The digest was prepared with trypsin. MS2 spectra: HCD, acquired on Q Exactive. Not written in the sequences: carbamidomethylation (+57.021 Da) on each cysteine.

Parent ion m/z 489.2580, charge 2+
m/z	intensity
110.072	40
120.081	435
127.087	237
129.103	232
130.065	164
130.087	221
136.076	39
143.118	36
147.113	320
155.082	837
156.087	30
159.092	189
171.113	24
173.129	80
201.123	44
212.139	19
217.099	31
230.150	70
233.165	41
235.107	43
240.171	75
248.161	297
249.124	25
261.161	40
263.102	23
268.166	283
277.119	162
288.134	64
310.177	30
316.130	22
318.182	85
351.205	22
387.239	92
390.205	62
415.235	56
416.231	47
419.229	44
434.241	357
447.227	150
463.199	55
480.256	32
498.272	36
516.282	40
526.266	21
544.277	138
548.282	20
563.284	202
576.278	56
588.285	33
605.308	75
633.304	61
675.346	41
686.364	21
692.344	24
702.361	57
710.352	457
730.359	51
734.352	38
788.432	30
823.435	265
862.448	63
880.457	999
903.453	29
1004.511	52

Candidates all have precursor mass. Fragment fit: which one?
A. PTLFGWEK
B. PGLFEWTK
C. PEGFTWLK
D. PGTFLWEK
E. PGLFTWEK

Answer: B

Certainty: 99%
Marked peaks:
- 880.457: y7
- 155.082: b2
- 710.352: y5
- 120.081: imm(F)
- 434.241: y3
- 147.113: y1
- 248.161: y2
- 268.166: b3
- 823.435: y6
- 127.087: a2
- 129.103: y1-H2O
- 130.087: y1-NH3
- 563.284: y4
- 159.092: imm(W)
- 277.119: int(FE)
- 447.227: int(GLFE)
- 544.277: b5
- 387.239: a4
- 318.182: int(GLF)
- 240.171: a3
- 230.150: y2-H2O
- 288.134: int(WT)
- 862.448: y7-H2O
- 390.205: int(LFE)
- 702.361: a6
- 415.235: b4
- 576.278: int(LFEW)
- 463.199: int(FEW)
- 730.359: b6
- 416.231: y3-H2O
- 233.165: int(LF-CO)
- 516.282: a5
- 261.161: int(LF)
- 143.118: int(GL-CO)
- 480.256: precursor-H2O++
- 156.087: b2 isotope
- 249.124: int(FE-CO)
- 171.113: int(GL)
- 692.344: y5-H2O
- 316.130: int(EW)
- 526.266: b5-H2O